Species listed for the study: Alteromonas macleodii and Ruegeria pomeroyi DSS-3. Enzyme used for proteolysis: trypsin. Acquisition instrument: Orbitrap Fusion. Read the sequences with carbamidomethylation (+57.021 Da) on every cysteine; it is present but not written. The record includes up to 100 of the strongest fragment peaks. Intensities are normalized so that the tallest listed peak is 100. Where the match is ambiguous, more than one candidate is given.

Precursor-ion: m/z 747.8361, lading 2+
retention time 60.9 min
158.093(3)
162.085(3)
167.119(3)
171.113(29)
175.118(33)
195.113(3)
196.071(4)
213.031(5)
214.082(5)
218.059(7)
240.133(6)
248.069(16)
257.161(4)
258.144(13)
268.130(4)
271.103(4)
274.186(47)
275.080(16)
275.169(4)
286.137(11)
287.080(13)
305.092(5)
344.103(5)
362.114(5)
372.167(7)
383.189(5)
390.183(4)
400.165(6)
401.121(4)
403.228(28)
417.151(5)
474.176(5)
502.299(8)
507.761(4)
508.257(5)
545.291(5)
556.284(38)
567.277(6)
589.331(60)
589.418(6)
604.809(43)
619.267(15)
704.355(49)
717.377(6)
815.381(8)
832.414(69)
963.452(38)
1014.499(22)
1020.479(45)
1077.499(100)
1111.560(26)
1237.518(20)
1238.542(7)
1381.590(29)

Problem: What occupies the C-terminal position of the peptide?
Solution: R (arginine).

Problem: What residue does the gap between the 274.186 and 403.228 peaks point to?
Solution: The gap is 129.042, which matches glutamate (E), residue mass 129.043.

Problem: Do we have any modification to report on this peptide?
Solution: None.

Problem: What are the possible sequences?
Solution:
- IGSCGGMQDSVEVR, 99%

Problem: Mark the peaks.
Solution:
y1-NH3: 158.093
b2: 171.113
y1: 175.118
int. CG: 218.059
b3-H2O: 240.133
int. SC: 248.069
y2-NH3: 257.161
b3: 258.144
y2: 274.186
int. CGG: 275.080
int. GSC-H2O: 287.080
int. GSC: 305.092
int. GSCG: 362.114
b4-H2O: 400.165
y3: 403.228
y4: 502.299
y5: 589.331
y11++: 619.267
y6: 704.355
y7-NH3: 815.381
y7: 832.414
y8: 963.452
y9: 1020.479
y10: 1077.499
y11: 1237.518
y13: 1381.590

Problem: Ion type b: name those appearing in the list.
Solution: b2 and b3.

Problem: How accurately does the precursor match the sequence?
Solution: The calculated value is m/z 747.8374, and the resulting error is -1.7 ppm.